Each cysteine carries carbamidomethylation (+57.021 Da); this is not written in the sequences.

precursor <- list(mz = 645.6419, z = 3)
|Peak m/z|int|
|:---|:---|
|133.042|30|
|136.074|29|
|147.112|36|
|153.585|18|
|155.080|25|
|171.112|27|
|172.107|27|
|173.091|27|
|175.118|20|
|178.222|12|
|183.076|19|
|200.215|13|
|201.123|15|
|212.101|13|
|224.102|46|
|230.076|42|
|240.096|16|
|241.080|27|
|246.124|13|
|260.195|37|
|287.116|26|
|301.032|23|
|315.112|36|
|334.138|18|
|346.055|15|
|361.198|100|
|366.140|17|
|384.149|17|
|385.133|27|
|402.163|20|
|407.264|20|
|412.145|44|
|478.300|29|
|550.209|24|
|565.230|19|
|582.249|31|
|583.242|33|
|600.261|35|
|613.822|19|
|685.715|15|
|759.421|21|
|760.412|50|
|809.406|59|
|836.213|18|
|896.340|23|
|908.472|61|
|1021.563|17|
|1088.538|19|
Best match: QEGSPTPGCIVSEDAFIK [almost certain]
Monoisotopic mass: 1933.9091 Da
Mass error: -2.7 ppm
Explained intensity: 43%
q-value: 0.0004
Organism: Nitrospira moscoviensis
Stretches of unproven order: Q1-S4, P5-T6, P7-C9, S12-D14
Labelled peaks:
147.112: y1 +K
260.195: y2 +I
407.264: y3 +F
478.300: y4 +A
809.406: y7 +SED
908.472: y8 +V
1021.563: y9 +I
402.163: b4
600.261: b6 +PT
240.096: b2-H2O
241.080: b2-NH3
384.149: b4-H2O
385.133: b4-NH3
582.249: b6-H2O
583.242: b6-NH3
896.340: b9-H2O
315.112: int(PGC)
334.138: int(DAF)
133.042: Imm-C(cam)

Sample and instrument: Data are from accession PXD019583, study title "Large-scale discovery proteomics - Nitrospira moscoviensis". Organism: Nitrospira moscoviensis. The sample: run type: fraction series; strain: M-1; genome: NZ_CP011801.1; material: cells; medium: NOB mineral salts medium with nitrite; setting: membrane bioreactor, steady state; extract: soluble protein fraction, high pH reversed-phase fractionated; fraction: high pH fraction 3. Protease used: trypsin. The measurements were made on Q Exactive.